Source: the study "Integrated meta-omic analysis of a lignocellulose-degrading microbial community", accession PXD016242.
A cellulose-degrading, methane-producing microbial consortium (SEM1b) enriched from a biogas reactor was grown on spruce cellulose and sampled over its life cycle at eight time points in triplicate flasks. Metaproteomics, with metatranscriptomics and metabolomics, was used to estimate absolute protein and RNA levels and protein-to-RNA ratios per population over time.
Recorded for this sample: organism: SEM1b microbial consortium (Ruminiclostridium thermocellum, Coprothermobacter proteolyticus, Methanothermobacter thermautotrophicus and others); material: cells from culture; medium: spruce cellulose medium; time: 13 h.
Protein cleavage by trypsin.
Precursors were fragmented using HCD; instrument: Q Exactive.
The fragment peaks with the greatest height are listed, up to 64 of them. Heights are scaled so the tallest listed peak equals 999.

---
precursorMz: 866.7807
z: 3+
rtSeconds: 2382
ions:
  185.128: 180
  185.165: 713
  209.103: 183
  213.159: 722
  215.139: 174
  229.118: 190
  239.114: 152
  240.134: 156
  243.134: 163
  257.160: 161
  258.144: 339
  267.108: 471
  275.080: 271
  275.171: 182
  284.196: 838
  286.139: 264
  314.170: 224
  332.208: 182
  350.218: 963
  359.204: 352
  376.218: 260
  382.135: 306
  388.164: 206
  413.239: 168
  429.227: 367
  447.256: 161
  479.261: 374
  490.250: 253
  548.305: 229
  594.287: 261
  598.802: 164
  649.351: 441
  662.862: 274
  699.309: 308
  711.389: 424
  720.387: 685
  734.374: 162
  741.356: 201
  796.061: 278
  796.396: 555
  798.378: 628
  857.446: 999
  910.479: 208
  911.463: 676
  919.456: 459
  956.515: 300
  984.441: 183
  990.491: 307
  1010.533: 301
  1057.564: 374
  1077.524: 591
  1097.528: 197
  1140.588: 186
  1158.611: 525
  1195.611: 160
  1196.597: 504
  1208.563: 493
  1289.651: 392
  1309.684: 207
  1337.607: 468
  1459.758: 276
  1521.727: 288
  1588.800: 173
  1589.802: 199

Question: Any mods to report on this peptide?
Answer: Yes, the peptide has deamidation on N5.

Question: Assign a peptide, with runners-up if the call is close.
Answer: VIHEN[Deamidated]FGIVEGLMTTVHATTATQK 99%

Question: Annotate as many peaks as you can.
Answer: {"a2": 185.165, "internal-HA": 209.103, "b2": 213.159, "internal-VE": 229.118, "internal-HE-28": 239.114, "b4^2": 240.134, "y2-18": 257.160, "y2-17": 258.144, "internal-HE": 267.108, "y2": 275.171, "internal-VEG": 286.139, "b3-18": 332.208, "b3": 350.218, "y3": 376.218, "internal-HEN[Deamidated]": 382.135, "y8^2": 429.227, "y4": 447.256, "b4": 479.261, "y5": 548.305, "b5": 594.287, "b11^2": 598.802, "y6": 649.351, "y7": 720.387, "b6": 741.356, "y22^3": 796.061, "y22^3 iso1": 796.396, "b7": 798.378, "y8": 857.446, "b8": 911.463, "y9": 956.515, "b9": 1010.533, "y10": 1057.564, "y11": 1158.611, "b11": 1196.597, "y12": 1289.651, "b12": 1309.684, "y14": 1459.758, "y15": 1588.800, "y15 iso1": 1589.802}